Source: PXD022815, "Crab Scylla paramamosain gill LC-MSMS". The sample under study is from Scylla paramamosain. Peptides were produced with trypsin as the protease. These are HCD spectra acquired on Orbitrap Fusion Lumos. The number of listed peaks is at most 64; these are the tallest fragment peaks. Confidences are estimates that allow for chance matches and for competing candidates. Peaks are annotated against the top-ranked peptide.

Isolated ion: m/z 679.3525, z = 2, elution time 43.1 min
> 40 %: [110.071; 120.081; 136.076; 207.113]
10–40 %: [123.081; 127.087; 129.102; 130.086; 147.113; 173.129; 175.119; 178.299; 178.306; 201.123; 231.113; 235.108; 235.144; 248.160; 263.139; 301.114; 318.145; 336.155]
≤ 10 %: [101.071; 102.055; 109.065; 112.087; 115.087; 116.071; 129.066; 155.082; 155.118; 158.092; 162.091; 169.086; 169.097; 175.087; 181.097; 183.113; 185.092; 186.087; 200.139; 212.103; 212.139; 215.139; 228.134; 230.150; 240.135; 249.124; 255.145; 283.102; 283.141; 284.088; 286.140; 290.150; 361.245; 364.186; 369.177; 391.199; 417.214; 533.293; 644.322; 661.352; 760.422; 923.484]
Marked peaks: 147.11 (y1), 248.16 (y2), 361.25 (y3), 533.29 (y5), 661.35 (y6), 760.42 (y7), 923.48 (y8), 235.11 (b2), 336.16 (b3), 129.10 (y1-H2O), 130.09 (y1-NH3), 230.15 (y2-H2O), 644.32 (y6-NH3), 318.15 (b3-H2O), 417.21 (b4-H2O), 207.11 (a2), 158.09 (int. QG-CO), 173.13 (int. TV-CO), 183.11 (int. TV-H2O), 186.09 (int. QG), 200.14 (int. VQ-CO), 201.12 (int. TV), 215.14 (int. LT), 228.13 (int. VQ), 231.11 (int. FT-H2O), 235.14 (int. VY-CO), 249.12 (int. FT), 263.14 (int. VY), 286.14 (int. GDL), 301.11 (int. QGD), 364.19 (int. TVY), 391.20 (int. YVQ), 101.07 (immonium Q), 120.08 (immonium F), 136.08 (immonium Y)
Interpretation: SFTVYVQGDLTK
How sure: 99%
Mods: none | Molecular formula: C62H96N14O20 | Intensity explained: 67% | Cleavages seen: 9 of 11 | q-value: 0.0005 | Protein match: N-myc downstream regulated (O3P69_004730, A0AAW0UAY8) | Position in protein: 13-24 | Protein's organism: Scylla paramamosain | Stretches of unproven order: S1-F2, G8-D9